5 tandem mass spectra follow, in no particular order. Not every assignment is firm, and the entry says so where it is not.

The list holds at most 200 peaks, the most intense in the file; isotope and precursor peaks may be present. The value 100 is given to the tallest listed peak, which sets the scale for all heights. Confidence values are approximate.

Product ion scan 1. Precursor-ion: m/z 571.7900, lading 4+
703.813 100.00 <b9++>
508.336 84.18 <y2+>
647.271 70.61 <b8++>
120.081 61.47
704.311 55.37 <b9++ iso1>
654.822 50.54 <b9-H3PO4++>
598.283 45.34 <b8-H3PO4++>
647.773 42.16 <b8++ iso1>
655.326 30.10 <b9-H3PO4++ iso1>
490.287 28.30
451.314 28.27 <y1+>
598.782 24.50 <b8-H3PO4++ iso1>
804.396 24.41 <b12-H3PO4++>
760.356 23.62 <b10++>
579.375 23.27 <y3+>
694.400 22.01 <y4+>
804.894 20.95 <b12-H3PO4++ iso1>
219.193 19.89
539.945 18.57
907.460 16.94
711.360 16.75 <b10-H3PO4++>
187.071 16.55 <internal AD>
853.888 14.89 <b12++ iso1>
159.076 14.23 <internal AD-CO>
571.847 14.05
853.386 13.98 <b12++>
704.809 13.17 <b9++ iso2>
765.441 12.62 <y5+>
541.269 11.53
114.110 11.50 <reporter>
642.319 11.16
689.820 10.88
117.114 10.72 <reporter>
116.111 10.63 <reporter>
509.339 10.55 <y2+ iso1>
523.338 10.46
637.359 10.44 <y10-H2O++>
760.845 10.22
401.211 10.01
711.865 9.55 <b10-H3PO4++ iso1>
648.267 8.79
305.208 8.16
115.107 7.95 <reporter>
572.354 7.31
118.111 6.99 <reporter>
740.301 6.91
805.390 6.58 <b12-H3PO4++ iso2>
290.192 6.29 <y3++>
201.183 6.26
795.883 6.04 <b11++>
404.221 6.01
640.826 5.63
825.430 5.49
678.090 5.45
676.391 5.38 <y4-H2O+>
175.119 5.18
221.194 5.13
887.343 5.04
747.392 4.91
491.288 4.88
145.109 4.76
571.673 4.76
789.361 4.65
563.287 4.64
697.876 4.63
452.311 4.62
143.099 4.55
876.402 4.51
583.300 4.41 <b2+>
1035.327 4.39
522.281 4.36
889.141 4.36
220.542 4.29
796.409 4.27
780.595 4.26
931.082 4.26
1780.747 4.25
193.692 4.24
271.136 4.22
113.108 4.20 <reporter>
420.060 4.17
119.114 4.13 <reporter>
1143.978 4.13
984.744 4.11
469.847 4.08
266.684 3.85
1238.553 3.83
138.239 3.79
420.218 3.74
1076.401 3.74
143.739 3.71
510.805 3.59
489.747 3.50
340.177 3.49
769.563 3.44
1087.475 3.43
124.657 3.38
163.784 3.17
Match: (itraq8)-YDS(ph)SRNADLIADAGK(itraq8) (prob. 50%); alternatively (itraq8)-YDSS(ph)RNADLIADAGK(itraq8) (prob. 50%)
Same sequence; the site is what is uncertain.

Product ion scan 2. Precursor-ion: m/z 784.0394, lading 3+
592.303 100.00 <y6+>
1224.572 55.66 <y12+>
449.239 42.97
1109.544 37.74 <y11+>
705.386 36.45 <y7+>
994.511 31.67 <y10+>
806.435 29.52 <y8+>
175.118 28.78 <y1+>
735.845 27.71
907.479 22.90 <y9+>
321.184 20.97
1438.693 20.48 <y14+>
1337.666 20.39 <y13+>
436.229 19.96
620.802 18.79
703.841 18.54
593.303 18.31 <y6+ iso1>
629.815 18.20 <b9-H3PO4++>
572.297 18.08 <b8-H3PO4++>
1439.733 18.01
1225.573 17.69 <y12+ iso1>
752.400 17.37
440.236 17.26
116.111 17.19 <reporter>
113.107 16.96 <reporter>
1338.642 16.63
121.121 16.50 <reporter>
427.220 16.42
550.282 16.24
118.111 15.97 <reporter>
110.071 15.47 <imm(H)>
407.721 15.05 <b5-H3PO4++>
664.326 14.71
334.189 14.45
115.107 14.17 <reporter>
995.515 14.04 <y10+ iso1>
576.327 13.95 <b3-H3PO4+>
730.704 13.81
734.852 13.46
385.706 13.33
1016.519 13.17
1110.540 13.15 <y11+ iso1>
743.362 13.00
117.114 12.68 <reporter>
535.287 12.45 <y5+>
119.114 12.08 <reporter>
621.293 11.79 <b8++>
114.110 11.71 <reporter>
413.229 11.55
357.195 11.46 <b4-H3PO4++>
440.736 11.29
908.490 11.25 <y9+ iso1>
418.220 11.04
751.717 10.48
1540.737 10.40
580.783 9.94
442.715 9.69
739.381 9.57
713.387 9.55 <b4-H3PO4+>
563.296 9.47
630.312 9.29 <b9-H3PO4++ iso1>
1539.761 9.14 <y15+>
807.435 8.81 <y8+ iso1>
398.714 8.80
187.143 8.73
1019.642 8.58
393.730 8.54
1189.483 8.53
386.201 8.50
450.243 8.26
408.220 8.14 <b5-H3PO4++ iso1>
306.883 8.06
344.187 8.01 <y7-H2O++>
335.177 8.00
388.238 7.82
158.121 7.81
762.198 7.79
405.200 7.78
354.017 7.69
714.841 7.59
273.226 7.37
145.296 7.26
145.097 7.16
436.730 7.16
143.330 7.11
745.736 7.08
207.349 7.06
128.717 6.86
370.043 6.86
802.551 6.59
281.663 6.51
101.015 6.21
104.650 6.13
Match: (itraq8)-T(ph)TSHTTLDDSTTIGSTTAR (prob. 70%); alternatively (itraq8)-TTS(ph)HTTLDDSTTIGSTTAR (prob. 15%); alternatively (itraq8)-TT(ph)SHTTLDDSTTIGSTTAR (prob. 10%)
Same sequence; the site is what is uncertain.
Organism: Phaeodactylum tricornutum

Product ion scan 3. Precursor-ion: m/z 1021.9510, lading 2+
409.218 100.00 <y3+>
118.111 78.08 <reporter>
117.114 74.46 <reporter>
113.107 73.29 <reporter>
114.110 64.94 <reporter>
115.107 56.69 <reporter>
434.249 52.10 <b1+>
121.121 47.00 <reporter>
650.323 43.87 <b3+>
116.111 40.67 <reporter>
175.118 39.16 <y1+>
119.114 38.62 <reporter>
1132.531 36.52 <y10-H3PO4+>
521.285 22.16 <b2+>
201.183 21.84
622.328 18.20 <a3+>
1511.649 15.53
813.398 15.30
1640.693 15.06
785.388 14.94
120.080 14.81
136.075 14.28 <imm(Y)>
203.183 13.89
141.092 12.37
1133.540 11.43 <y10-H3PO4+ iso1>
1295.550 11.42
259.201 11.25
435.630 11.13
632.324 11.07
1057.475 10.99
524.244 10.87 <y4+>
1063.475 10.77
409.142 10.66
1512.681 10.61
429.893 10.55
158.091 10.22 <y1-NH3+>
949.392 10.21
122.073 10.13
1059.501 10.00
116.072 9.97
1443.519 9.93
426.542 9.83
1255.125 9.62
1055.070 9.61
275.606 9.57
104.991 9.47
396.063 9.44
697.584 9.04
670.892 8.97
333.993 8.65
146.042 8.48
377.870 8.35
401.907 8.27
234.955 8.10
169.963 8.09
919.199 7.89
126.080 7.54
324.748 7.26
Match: (itraq8)-ESEYPS(ph)QSNIDFSR (prob. 50%); alternatively (itraq8)-ESEYPSQS(ph)NIDFSR (prob. 45%)
Same sequence; the site is what is uncertain.
Organism: Phaeodactylum tricornutum

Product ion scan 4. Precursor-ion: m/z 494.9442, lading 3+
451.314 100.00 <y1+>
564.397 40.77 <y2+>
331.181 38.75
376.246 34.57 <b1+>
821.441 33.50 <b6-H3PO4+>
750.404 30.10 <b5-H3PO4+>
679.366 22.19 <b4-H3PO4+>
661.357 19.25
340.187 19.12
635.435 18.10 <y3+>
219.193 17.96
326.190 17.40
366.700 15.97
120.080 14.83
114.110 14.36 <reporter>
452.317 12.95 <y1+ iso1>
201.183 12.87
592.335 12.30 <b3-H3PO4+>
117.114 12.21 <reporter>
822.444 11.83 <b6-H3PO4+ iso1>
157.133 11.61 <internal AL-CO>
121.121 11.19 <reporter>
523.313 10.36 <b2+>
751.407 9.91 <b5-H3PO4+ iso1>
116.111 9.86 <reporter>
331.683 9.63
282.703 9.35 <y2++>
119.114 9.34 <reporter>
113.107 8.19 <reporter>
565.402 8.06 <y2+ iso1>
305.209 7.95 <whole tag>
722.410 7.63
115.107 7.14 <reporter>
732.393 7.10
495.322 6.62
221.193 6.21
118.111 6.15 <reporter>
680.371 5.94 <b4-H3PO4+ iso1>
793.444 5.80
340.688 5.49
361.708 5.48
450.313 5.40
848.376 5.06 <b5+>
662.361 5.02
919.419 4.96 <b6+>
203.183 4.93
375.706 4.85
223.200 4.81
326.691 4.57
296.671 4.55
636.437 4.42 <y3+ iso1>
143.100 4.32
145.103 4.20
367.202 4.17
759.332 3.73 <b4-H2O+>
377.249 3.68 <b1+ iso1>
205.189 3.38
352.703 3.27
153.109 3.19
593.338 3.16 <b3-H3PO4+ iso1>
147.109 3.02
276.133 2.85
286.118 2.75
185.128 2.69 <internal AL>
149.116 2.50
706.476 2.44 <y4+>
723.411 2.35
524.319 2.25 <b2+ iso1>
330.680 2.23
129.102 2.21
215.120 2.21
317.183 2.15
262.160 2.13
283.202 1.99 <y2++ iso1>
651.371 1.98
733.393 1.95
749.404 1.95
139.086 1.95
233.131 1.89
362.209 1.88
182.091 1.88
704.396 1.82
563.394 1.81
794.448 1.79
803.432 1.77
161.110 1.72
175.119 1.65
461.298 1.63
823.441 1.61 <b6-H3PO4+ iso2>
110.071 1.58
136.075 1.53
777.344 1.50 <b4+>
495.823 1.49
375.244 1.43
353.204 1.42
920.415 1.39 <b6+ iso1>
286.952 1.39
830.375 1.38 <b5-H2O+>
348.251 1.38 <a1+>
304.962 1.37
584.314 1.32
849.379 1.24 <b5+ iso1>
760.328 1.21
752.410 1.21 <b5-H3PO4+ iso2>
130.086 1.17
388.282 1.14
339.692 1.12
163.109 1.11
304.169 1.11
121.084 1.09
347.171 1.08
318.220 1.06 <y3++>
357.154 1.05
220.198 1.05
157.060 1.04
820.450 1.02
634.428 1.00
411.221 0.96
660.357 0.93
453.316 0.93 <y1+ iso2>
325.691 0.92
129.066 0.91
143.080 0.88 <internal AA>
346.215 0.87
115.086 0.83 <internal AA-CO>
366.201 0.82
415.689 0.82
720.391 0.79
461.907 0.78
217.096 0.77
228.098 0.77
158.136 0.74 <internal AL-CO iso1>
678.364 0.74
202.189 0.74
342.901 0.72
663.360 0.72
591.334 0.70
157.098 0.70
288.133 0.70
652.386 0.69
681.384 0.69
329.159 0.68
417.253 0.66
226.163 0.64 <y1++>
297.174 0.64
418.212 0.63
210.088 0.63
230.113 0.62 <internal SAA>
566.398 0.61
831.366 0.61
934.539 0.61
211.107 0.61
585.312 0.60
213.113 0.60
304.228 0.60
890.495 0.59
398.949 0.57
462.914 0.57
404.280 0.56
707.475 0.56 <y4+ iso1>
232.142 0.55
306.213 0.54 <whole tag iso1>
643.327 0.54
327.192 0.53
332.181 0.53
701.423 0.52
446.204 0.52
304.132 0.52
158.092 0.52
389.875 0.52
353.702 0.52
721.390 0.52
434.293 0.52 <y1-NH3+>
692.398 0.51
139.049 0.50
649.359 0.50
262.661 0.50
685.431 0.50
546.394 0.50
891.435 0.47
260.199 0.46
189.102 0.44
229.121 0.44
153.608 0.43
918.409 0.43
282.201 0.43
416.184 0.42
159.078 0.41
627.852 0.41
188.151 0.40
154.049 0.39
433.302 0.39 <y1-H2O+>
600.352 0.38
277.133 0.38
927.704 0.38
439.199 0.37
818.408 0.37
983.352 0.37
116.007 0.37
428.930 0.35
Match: (itraq8)-AFS(ph)SAALK(itraq8) (prob. 98%)
Theoretical neutral mass: 1481.8105 Da
Share of listed intensity explained: 57%
Bond coverage: 6 of 7
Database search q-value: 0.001

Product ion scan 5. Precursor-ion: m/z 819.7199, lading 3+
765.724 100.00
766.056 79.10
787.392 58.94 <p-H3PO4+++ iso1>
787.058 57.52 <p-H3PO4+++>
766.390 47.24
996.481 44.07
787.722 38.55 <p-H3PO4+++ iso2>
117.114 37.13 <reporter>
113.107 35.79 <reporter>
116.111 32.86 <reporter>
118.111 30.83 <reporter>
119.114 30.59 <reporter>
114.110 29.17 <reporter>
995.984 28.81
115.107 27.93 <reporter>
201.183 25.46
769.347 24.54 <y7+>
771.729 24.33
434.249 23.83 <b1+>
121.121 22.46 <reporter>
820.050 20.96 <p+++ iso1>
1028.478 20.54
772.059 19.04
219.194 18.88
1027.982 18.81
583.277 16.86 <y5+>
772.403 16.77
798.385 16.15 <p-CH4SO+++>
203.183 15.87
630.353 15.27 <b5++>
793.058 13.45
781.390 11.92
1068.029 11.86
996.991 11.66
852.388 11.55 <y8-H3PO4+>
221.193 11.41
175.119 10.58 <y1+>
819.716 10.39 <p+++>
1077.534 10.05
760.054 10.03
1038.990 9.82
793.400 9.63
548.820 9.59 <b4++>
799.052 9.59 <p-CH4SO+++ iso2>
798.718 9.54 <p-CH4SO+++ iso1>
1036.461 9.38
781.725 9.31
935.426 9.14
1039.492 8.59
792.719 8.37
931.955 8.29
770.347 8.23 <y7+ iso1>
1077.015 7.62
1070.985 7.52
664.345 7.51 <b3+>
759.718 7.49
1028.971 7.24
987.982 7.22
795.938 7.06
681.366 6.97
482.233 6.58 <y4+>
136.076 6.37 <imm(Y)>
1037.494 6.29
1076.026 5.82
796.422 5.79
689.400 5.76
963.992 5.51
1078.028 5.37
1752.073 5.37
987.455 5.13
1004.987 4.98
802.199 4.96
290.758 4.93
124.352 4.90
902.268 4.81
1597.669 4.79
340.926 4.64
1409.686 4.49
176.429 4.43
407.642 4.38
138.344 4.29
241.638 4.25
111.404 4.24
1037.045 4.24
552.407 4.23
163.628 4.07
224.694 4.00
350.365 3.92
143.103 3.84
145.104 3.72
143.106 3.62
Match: (itraq8)-ETEK(itraq8)YTM(ox)T(ph)GETGSYR (prob. 80%); alternatively (itraq8)-ETEK(itraq8)YT(ph)M(ox)TGETGSYR (prob. 15%); alternatively (itraq8)-ETEK(itraq8)Y(ph)TM(ox)TGETGSYR (prob. 5%)
Same sequence; the site is what is uncertain.
Organism: Phaeodactylum tricornutum

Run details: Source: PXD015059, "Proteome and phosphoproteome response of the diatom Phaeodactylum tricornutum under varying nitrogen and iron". This sample is of Phaeodactylum tricornutum origin. Proteolysis: trypsin. The instrument in this experiment was LTQ Orbitrap Velos.